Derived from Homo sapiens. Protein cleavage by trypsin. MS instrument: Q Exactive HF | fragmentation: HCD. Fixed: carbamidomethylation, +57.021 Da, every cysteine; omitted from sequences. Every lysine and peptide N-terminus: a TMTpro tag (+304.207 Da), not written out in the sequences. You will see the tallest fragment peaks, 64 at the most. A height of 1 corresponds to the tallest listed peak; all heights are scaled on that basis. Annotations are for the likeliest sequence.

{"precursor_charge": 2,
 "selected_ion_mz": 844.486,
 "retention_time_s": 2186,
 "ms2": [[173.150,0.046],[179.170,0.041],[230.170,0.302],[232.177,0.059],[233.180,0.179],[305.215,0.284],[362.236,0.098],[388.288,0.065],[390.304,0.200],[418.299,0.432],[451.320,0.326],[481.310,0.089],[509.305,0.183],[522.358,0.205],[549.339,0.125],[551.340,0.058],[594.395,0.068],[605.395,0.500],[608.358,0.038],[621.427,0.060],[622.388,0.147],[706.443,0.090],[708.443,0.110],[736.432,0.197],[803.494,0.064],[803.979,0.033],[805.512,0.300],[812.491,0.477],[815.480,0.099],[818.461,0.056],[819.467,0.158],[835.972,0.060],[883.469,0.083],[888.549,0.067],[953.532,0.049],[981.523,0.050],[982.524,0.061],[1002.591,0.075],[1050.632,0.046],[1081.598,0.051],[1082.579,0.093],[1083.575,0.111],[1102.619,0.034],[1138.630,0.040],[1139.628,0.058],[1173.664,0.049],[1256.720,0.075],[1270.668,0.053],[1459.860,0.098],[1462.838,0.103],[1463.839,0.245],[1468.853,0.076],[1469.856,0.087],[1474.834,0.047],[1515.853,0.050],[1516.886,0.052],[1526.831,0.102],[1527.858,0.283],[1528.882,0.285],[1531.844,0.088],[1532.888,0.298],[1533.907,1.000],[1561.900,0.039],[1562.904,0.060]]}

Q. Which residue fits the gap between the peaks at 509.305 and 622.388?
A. The spacing comes out at 113.083. That corresponds to leucine or isoleucine (L/I), residue mass 113.084.

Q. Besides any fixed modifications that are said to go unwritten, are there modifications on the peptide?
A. Yes: oxidation on M5.

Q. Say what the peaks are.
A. 451.32 y1 +K; 522.36 y2 +A; 621.43 y3 +V; 805.51 y5 +PS; 362.24 b1 +G; 509.31 b2 +F; 622.39 b3 +I; 736.43 b4 +N; 883.47 b5 +M[+15.9949]; 888.55 y6-CH4SO; 1002.59 y7-CH4SO; 819.47 b5-CH4SO; 1102.62 b8-CH4SO; 1173.66 b9-CH4SO; 481.31 a2; 594.40 a3; 812.49 parent-CH4SO++; 835.97 parent-NH3++; 305.22 tag ion

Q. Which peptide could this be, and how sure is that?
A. GFINM[+15.9949]PSVAK
P(correct): 0.99

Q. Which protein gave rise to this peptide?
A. PHD finger protein 3 (PHF3, Q92576), residues 1211 to 1220.

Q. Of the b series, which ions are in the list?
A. b1, b2, b3, b4 and b5.

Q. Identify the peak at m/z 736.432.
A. The peak at m/z 736.432 is b4: the first 4 residues (GFIN), charge 1+.

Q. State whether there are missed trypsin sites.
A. There are none.